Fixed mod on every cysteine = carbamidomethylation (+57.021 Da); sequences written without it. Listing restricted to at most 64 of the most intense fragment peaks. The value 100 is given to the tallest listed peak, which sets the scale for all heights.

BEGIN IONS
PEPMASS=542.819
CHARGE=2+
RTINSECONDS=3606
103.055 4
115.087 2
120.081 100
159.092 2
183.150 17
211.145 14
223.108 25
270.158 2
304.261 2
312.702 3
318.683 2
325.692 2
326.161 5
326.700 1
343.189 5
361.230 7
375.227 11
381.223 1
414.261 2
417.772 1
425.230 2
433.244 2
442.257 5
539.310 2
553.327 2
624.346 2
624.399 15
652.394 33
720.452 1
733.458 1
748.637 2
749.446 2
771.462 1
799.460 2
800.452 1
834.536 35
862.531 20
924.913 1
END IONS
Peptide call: WRVPLPLFG
Reliability: 0.99
PTMs: none
Chemical formula: C55H81N13O10
Explained intensity: 89%
Measured neutral mass: 1083.623 Da
Residues whose order the peaks leave open: W1-R2, F8-G9
Assignments: immonium F = 120.081 | immonium W = 159.092 | internal-PL-CO = 183.150 | internal-PL = 211.145 | y2 = 223.108 | b4(2+) = 270.158 | b2-NH3 = 326.161 | b5(2+) = 326.700 | b2 = 343.189 | b6(2+) = 375.227 | a3 = 414.261 | b3-NH3 = 425.230 | y4 = 433.244 | b3 = 442.257 | b4 = 539.310 | a5 = 624.399 | b5 = 652.394 | b6 = 749.446 | a7 = 834.536 | b7 = 862.531

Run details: Species sampled: Macrostomum lignano. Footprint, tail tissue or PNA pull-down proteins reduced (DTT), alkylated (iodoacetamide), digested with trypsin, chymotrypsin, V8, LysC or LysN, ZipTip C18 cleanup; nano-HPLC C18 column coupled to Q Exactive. The sample: strain: DV1. enzyme=trypsin. Tandem mass spectra were obtained on Q Exactive by means of HCD fragmentation.